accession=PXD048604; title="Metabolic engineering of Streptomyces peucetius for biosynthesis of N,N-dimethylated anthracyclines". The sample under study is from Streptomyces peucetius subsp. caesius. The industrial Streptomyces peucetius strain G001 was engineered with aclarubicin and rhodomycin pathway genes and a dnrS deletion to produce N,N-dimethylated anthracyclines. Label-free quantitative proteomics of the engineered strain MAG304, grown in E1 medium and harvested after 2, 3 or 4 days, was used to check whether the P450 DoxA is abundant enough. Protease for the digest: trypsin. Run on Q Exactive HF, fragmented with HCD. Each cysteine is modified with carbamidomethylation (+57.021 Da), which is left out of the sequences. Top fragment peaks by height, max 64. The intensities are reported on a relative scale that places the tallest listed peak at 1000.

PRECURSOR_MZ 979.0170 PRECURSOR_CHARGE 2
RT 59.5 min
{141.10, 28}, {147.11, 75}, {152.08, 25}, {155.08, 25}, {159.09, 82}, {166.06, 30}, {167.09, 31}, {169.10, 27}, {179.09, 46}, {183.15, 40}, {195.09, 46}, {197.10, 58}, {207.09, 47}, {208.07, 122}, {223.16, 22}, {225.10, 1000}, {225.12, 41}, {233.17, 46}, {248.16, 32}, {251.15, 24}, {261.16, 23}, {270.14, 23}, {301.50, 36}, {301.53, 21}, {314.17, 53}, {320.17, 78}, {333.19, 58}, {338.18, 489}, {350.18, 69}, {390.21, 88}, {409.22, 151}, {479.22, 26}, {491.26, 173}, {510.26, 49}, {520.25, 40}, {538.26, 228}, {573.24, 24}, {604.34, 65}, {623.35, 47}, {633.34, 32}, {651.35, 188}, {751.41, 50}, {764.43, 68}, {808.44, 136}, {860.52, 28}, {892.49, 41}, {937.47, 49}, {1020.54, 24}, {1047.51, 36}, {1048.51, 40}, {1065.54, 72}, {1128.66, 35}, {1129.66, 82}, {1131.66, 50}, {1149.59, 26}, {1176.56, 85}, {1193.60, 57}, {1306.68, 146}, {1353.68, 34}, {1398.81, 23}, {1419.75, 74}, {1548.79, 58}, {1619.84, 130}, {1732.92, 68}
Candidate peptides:
1. SHIAEILQQEGFITGWK 99%
Modified residues: none
Formula: C90H137N23O26
Matched intensity: 83%
Backbone bonds with an ion: 15 of 16
Taxon: Streptomyces peucetius
Neutral mass: 1956.019 Da
Annotation: 147.11 y1 | 159.09 imm. W | 197.10 a2 | 207.09 b2-H2O | 223.16 HI-CO internal | 225.10 b2 | 233.17 FI-CO internal | 251.15 HI internal | 261.16 FI internal | 314.17 IAE internal | 320.17 b3-H2O | 333.19 y2 | 338.18 b3 | 390.21 y3 | 409.22 b4 | 491.26 y4 | 510.26 a5 | 520.25 b5-H2O | 538.26 b5 | 604.34 y5 | 623.35 a6 | 633.34 b6-H2O | 651.35 b6 | 751.41 y6 | 764.43 b7 | 808.44 y7 | 892.49 b8 | 937.47 y8 | 1020.54 b9 | 1047.51 y9-H2O | 1048.51 y9-NH3 | 1065.54 y9 | 1149.59 b10 | 1176.56 y10-NH3 | 1193.60 y10 | 1306.68 y11 | 1353.68 b12 | 1419.75 y12 | 1548.79 y13 | 1619.84 y14 | 1732.92 y15